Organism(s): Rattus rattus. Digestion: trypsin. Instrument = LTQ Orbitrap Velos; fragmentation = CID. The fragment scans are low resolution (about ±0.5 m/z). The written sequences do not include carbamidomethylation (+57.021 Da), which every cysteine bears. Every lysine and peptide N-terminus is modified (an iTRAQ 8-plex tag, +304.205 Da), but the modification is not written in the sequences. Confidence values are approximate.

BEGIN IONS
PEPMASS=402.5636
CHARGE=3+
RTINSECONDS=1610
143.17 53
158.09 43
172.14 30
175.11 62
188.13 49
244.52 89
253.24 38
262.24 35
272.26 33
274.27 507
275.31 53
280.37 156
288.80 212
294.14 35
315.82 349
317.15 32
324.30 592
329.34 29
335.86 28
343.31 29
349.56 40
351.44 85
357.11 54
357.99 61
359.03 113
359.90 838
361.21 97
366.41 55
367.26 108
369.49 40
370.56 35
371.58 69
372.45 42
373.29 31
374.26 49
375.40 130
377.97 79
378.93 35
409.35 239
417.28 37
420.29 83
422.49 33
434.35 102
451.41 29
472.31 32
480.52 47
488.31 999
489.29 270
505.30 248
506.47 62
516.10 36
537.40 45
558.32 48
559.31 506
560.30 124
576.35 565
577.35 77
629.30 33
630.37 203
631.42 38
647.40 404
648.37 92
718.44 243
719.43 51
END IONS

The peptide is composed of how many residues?
9 residues.

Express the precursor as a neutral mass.
First m/z − 1.00728, then × 3: 1204.669 Da.

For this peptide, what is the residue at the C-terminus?
That is arginine (R).

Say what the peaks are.
175.11 y1 +R, 274.27 y2 +V, 488.31 y4 +VD, 244.52 y4++, 559.31 y5 +A, 280.37 y5++, 630.37 y6 +A, 315.82 y6++, 351.44 y7++ +A, 434.35 b1 +E, 505.30 b2 +A, 576.35 b3 +A, 288.80 b3++, 647.40 b4 +A, 324.30 b4++, 718.44 b5 +A, 359.90 b5++, 409.35 b6++ +V, 158.09 y1-NH3, 558.32 b3-H2O, 489.29 y4 isotope, 506.47 b2 isotope, 560.30 y5 isotope, 577.35 b3 isotope, 631.42 y6 isotope, 648.37 b4 isotope, 719.43 b5 isotope

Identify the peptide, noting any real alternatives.
EAAAAVDVR
Confidence: 99%